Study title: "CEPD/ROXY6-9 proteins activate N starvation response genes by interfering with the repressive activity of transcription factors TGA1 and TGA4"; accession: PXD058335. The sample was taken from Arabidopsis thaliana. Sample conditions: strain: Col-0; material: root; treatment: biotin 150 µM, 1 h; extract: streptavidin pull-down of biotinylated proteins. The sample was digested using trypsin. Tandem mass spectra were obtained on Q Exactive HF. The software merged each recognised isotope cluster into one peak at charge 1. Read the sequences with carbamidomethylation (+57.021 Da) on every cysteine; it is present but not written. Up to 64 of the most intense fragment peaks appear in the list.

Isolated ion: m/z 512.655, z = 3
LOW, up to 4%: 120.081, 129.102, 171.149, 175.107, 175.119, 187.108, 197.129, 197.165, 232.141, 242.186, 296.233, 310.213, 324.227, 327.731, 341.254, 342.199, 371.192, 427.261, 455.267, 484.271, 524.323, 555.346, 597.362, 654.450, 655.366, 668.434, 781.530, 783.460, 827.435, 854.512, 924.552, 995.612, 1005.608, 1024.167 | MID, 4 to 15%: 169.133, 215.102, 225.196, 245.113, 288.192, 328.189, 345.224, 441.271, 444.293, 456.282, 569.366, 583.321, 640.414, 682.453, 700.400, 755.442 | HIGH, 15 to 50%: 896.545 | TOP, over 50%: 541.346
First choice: IKVDLIVDVPVLGR
Confidence in the match: 99%
Modified residues: none; Bond coverage: 12 of 13; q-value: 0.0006; Order taken from the database: I1-K2
Peak annotations: [(169.133, "internal-VP-CO"), (175.119, "y1"), (187.108, "internal-VD-CO"), (197.129, "internal-VP"), (215.102, "internal-VD"), (232.141, "y2"), (242.186, "b2"), (310.213, "internal-PVL"), (324.227, "b3-NH3"), (328.189, "internal-VDL"), (341.254, "b3"), (345.224, "y3"), (441.271, "internal-VDLI"), (444.293, "y4"), (456.282, "b4"), (524.323, "y5-NH3"), (541.346, "y5"), (569.366, "b5"), (640.414, "y6"), (682.453, "b6"), (755.442, "y7"), (854.512, "y8"), (896.545, "b8"), (995.612, "b9")]